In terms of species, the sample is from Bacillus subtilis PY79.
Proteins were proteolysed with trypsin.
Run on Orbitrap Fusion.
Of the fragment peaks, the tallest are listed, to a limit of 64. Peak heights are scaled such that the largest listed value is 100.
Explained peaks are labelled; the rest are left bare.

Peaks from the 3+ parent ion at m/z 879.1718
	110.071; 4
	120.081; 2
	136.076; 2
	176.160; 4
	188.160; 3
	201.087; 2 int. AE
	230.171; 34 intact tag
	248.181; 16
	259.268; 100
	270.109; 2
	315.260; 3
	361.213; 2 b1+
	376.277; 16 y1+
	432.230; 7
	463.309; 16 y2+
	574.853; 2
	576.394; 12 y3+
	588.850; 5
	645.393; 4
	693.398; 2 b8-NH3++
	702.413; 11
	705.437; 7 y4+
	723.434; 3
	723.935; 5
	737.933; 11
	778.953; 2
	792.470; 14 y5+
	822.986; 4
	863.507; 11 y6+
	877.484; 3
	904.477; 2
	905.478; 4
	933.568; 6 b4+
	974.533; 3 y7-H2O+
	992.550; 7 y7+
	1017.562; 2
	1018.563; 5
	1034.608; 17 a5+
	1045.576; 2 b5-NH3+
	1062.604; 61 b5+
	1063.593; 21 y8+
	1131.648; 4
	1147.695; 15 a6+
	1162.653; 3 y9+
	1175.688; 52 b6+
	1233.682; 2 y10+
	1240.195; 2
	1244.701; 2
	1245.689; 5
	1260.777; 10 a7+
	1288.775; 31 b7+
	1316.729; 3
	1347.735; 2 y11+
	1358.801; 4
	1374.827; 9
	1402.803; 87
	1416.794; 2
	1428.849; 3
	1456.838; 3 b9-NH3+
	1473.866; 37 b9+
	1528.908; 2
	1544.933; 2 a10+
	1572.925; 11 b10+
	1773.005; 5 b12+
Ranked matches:
  [+229.1629]-MNK[+229.1629]TELINAVAEASELSK[+229.1629] (very strong)
Precursor error: +2.5 ppm
Explained intensity: 55%
Bond coverage: 15 of 17
Neutral mass: 2634.494 Da